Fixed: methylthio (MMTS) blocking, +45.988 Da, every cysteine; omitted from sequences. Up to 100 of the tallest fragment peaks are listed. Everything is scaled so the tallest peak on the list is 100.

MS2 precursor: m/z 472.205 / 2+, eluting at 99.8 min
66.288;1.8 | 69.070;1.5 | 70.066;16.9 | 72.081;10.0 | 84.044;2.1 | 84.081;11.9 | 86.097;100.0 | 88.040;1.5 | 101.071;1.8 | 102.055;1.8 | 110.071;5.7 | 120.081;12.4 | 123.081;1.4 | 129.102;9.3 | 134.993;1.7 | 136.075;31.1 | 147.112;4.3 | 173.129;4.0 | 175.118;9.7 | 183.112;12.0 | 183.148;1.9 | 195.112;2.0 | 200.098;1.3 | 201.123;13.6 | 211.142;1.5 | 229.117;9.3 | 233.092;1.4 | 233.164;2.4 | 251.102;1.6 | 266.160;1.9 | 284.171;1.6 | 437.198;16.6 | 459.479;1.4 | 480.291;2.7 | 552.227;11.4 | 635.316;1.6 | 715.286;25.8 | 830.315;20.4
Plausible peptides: {"LDYDCLR": "99%"}
Modifications: only the fixed ones | Elemental formula: C39H62N10O13S2 | Explained intensity: 67% | Bond coverage: 5 of 6 | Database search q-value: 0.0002 | From protein: GDP-Man:Man(3)GlcNAc(2)-PP-Dol alpha-1,2-mannosyltransferase (ALG11, P53954) | Observed mass: 942.395 Da
Annotated peaks: imm L/I = 86.097; imm D = 88.040; imm Y = 136.075; y1 = 175.118; a2 = 201.123; b2 = 229.117; y3 = 437.198; y4 = 552.227; y5 = 715.286; y6 = 830.315

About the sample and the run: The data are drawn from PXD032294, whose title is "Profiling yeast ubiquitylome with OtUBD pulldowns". Sample: Saccharomyces cerevisiae. Sample details: material: whole cell lysate, affinity pulldown eluate; medium: YPD; time: mid-exponential phase. Protein cleavage by trypsin. These spectra were measured on Q Exactive.